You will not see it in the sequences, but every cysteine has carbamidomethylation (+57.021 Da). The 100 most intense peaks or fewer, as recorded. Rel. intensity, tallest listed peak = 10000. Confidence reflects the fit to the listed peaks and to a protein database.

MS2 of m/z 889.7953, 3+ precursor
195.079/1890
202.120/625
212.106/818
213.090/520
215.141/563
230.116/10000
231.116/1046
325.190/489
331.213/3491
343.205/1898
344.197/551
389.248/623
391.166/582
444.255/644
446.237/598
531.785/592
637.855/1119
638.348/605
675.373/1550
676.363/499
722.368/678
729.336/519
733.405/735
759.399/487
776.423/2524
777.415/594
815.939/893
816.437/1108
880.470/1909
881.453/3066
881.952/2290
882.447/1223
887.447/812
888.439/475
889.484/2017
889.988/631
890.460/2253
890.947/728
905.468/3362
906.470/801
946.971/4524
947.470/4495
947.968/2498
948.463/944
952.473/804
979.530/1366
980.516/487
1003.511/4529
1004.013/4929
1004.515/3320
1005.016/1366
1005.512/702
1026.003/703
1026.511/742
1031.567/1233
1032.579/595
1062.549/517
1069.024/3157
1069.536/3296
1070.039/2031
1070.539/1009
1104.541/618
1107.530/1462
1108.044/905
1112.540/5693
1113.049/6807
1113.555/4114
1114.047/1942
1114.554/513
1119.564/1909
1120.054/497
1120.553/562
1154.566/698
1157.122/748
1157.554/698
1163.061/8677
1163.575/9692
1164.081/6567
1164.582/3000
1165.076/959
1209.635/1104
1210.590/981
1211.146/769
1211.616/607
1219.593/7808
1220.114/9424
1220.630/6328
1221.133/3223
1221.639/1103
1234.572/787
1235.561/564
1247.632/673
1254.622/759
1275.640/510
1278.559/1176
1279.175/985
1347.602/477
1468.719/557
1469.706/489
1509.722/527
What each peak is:
a2: 202.12
b2-H2O: 212.11
b2-NH3: 213.09
LT internal: 215.14
b2: 230.12
b3-H2O: 325.19
y3: 331.21
b3: 343.21
b4: 444.26
y4: 446.24
y11 2+: 637.86
y14 2+: 815.94
y14 2+ iso1: 816.44
y15 2+: 881.45
y15 2+ iso1: 881.95
y15 2+ iso2: 882.45
y16 2+: 946.97
y16 2+ iso1: 947.47
y16 2+ iso2: 947.97
y16 2+ iso3: 948.46
y17 2+: 1003.51
y17 2+ iso1: 1004.01
y17 2+ iso2: 1004.52
y17 2+ iso3: 1005.02
y9: 1031.57
y9 iso1: 1032.58
y18 2+: 1069.02
y19 2+: 1112.54
y19 2+ iso1: 1113.05
y19 2+ iso2: 1113.56
y19 2+ iso3: 1114.05
y20-NH3 2+: 1154.57
y20 2+: 1163.06
y21-H2O 2+: 1210.59
y21 2+: 1219.59
Best hit: TQLTSMLMMNLESRPVIFEDVGR
Reliability: almost certain
Molecular formula: C114H191N31O36S3; Mass error: +15.4 ppm; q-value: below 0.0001; Source protein: Mitochondrial-processing peptidase subunit alpha (PMPCA, Q10713); Protein positions: 429-451; Protein's organism: Homo sapiens; Neutral mass: 2666.364 Da

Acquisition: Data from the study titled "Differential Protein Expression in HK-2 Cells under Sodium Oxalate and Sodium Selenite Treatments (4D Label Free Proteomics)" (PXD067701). This sample is of Homo sapiens origin. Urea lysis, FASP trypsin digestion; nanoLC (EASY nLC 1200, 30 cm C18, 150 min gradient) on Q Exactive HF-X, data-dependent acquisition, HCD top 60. Sample details: strain: HK-2; material: cells. Proteolysis: trypsin. Ion dissociation was performed by HCD.